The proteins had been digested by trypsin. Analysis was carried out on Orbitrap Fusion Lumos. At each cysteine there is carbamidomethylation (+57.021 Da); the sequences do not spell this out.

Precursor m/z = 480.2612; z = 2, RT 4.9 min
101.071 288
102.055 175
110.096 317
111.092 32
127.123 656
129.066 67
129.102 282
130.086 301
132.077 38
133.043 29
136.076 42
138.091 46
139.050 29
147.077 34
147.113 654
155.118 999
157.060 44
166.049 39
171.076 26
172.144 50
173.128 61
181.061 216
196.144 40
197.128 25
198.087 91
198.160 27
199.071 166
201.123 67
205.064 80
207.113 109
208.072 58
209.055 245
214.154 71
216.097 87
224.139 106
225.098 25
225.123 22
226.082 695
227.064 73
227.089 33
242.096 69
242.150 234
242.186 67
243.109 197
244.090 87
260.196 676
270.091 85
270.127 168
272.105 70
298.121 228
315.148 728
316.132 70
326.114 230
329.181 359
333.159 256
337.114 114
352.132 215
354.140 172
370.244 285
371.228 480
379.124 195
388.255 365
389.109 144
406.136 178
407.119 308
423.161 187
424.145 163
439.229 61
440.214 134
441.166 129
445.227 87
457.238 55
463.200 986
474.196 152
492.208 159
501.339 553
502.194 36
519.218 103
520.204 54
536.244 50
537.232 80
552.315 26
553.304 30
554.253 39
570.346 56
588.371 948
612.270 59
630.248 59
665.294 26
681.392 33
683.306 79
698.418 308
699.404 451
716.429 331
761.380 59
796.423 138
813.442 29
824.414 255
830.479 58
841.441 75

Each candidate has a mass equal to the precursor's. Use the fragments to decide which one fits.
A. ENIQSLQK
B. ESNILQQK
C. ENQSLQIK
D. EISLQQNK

Chosen: C (ENQSLQIK). Count of matched b and y ions: 5 for A, 2 for B, 8 for C and 2 for D.

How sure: firm
What each peak is: [(101.07, "immonium Q"), (102.06, "a1"), (129.10, "y1-H2O"), (130.09, "y1-NH3"), (147.11, "y1"), (216.10, "a2"), (226.08, "b2-H2O"), (227.06, "b2-NH3"), (242.19, "y2-H2O"), (244.09, "b2"), (260.20, "y2"), (329.18, "int(QSL)"), (354.14, "b3-H2O"), (370.24, "y3-H2O"), (371.23, "y3-NH3"), (388.26, "y3"), (457.24, "int(QSLQ)"), (501.34, "y4"), (554.25, "b5-H2O"), (588.37, "y5"), (698.42, "y6-H2O"), (699.40, "y6-NH3"), (716.43, "y6"), (813.44, "y7-NH3"), (830.48, "y7")]